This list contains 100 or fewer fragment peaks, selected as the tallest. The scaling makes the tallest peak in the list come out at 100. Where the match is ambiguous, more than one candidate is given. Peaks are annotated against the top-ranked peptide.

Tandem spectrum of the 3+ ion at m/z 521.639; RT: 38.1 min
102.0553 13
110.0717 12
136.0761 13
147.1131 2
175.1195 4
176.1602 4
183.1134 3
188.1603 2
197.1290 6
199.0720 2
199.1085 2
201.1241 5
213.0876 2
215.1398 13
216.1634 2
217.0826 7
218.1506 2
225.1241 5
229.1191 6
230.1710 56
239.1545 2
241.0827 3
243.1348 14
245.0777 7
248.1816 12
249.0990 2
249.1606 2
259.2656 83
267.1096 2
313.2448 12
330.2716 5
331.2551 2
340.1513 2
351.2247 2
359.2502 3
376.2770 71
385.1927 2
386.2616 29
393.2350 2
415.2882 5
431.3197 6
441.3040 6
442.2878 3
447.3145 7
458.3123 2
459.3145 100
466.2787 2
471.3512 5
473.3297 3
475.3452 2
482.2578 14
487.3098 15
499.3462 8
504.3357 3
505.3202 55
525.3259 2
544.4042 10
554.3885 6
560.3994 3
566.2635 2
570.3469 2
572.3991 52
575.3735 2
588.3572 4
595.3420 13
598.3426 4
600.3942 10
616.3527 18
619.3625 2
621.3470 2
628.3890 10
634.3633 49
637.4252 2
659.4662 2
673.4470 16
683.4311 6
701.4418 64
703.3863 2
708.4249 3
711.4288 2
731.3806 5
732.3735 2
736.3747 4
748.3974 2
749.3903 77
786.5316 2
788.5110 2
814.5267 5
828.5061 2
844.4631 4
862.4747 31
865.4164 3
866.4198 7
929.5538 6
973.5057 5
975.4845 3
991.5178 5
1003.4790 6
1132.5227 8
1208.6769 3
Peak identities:
376.2770,y1 +K(tmt)
505.3202,y2 +E
634.3633,y3 +E
749.3903,y4 +D
862.4747,y5 +L
991.5178,y6 +E
459.3145,b2 +TK(tmt)
572.3991,b3 +L
701.4418,b4 +E
351.2247,b4^2
814.5267,b5 +L
929.5538,b6 +D
359.2502,y1-17
487.3098,y2-18
616.3527,y3-18
731.3806,y4-18
844.4631,y5-18
973.5057,y6-18
441.3040,b2-18
442.2878,b2-17
554.3885,b3-18
683.4311,b4-18
431.3197,a2
544.4042,a3
673.4470,a4
786.5316,a5
201.1241,int LD-28
215.1398,int LE-28
217.0826,int DE-28
225.1241,int LE-18
229.1191,int LD
243.1348,int LE
245.0777,int DE
471.3512,int K(tmt)L
600.3942,int K(tmt)LE
102.0553,imm. E
230.1710,tag ion
Best candidate: TK(tmt)LELDEEK(tmt)
Match probability: 99%
Mods: a TMT 6/10/11-plex tag on K2 and a TMT 6/10/11-plex tag on K9 | Elemental formula: C63[13C]8H121N13[15N]2O23 | Bond coverage: 7 of 8 | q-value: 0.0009 | Residues the ladder does not order: T1-K2

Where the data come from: Organism: Bacillus subtilis PY79. Recorded for this sample: strain: PY79; material: mature spores; extract: high pH reversed-phase peptide fraction; fraction: 1. Enzyme used for proteolysis: trypsin. Recorded on Orbitrap Fusion.